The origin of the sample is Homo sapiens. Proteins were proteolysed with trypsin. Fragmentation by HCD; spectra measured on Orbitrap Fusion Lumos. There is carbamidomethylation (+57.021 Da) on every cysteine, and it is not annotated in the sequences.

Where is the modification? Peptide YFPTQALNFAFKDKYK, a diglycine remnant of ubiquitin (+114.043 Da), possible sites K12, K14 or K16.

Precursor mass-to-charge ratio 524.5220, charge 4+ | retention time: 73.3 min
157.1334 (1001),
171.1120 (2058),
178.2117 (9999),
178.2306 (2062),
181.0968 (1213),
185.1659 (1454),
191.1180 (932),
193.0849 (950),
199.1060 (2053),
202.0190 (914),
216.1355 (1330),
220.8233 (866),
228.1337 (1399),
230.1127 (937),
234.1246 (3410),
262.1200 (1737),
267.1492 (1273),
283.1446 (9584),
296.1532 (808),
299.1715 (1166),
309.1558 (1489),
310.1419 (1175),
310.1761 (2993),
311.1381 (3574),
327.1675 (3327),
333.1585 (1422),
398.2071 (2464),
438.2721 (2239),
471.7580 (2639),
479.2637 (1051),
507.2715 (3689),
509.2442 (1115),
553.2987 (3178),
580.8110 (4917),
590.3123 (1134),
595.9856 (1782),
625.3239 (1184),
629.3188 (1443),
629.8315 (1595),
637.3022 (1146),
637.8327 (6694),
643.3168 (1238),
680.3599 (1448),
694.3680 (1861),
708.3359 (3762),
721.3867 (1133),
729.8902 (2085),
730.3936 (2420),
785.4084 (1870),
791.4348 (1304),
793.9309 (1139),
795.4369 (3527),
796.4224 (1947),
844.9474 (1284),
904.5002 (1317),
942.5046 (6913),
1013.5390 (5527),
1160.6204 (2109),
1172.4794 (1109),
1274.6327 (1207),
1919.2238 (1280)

It is K12, and not K14, that fits y3 at 438.2721 and y4 at 553.2987. Checked against y2 at 310.1761, y3 at 438.2721 and y4 at 553.2987: K12 fits, no fit for K16. The site is K12, that is, YFPTQALNFAFK[+114.0429]DKYK.

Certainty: 99%
Explained peaks: 310.18 is y2, 438.27 is y3, 553.30 is y4, 795.44 is y5, 942.50 is y6, 471.76 is y6++, 1013.54 is y7, 507.27 is y7++, 1160.62 is y8, 580.81 is y8++, 1274.63 is y9, 637.83 is y9++, 694.37 is y10++, 729.89 is y11++, 793.93 is y12++, 311.14 is b2, 509.24 is b4, 637.30 is b5, 708.34 is b6, 629.32 is y9-NH3++, 721.39 is y11-NH3++, 785.41 is y12-NH3++, 283.14 is a2, 171.11 is PT-CO internal, 181.10 is PT-H2O internal, 199.11 is PT internal, 228.13 is LN internal, 230.11 is TQ internal, 234.12 is NF-CO internal, 262.12 is NF internal, 299.17 is ALN internal, 309.16 is PTQ-H2O internal, 327.17 is PTQ internal, 333.16 is NFA internal, 398.21 is PTQA internal, 730.39 is y11++ 13C